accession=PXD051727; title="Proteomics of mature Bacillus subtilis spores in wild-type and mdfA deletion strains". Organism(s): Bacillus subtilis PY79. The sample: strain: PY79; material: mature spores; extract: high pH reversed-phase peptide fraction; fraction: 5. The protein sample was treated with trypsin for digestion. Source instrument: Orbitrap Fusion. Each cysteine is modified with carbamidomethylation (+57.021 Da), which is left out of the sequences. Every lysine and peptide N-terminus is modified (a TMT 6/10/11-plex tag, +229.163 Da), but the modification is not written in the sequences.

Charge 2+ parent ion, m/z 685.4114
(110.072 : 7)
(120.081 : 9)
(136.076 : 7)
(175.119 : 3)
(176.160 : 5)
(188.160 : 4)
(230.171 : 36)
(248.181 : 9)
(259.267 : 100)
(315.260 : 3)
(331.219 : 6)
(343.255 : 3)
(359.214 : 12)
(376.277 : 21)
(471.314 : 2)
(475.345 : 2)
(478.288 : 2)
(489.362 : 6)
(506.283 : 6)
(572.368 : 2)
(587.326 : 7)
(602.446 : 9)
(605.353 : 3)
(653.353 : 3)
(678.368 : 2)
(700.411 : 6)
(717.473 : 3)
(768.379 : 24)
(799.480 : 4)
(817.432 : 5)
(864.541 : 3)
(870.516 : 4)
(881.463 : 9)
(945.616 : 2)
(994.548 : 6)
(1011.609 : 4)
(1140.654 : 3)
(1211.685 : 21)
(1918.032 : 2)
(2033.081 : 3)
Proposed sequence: EFFDLLK [near certain, 99%]
Theoretical neutral mass: 1368.8059 Da
Intensity explained: 43%
Fragment ions:
(110.072 : 7) ?
(120.081 : 9) imm F
(136.076 : 7) ?
(175.119 : 3) ?
(176.160 : 5) ?
(188.160 : 4) ?
(230.171 : 36) cleaved tag
(248.181 : 9) ?
(259.267 : 100) ?
(315.260 : 3) ?
(331.219 : 6) a1
(343.255 : 3) ?
(359.214 : 12) b1
(376.277 : 21) y1
(471.314 : 2) ?
(475.345 : 2) ?
(478.288 : 2) a2
(489.362 : 6) y2
(506.283 : 6) b2
(572.368 : 2) ?
(587.326 : 7) ?
(602.446 : 9) y3
(605.353 : 3) ?
(653.353 : 3) b3
(678.368 : 2) ?
(700.411 : 6) ?
(717.473 : 3) y4
(768.379 : 24) b4
(799.480 : 4) ?
(817.432 : 5) ?
(864.541 : 3) y5
(870.516 : 4) ?
(881.463 : 9) b5
(945.616 : 2) ?
(994.548 : 6) b6
(1011.609 : 4) y6
(1140.654 : 3) ?
(1211.685 : 21) ?
(1918.032 : 2) ?
(2033.081 : 3) ?